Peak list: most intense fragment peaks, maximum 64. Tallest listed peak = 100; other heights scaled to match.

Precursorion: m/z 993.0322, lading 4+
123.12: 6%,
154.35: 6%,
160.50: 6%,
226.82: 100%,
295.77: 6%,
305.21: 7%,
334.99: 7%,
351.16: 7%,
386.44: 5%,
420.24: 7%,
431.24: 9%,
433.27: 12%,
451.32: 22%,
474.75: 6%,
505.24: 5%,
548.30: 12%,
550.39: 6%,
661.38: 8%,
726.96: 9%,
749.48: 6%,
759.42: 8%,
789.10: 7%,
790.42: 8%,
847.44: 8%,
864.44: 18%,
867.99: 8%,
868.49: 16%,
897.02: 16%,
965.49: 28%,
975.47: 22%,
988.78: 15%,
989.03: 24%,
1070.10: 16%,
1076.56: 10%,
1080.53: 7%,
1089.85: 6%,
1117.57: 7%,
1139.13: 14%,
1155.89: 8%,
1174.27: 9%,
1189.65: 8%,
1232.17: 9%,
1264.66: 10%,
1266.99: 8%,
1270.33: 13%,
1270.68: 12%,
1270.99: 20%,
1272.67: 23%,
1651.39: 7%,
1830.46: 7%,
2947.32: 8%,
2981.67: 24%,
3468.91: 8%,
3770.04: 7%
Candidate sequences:
- [+304.2071]-DAGIEASQIGYVNAHGTSTPAGDK[+304.2071]AEAQAVK[+304.2071] 90%
Mods: a TMTpro tag on the N-terminus, a TMTpro tag on K24 and a TMTpro tag on K31
Chemical formula: C153[13C]21H281N41[15N]6O57
Precursor error: -1.6 ppm
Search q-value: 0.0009
Order not fixed by the main ion series: A2-G3, A6-Q8, G10-A14, G16-T19, P20-D23, K24-A27, Q28-A29
Fragment annotation: prec-NH3(4+) 13C at 989.03, y1 at 451.32, y16(2+) at 1070.10, y12(2+) at 897.02, prec-NH3(4+) at 988.78, b3 at 548.30, b8 at 1076.56, y8(2+) at 726.96, b4 at 661.38, b9 at 1189.65, y17(3+) at 759.42, b5 at 790.42, b19-NH3(2+) at 1080.53, cleaved tag at 305.21, b1 at 420.24, y4 at 749.48, y2 at 550.39

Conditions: Protein cleavage by trypsin. Recorded on Orbitrap Fusion Lumos.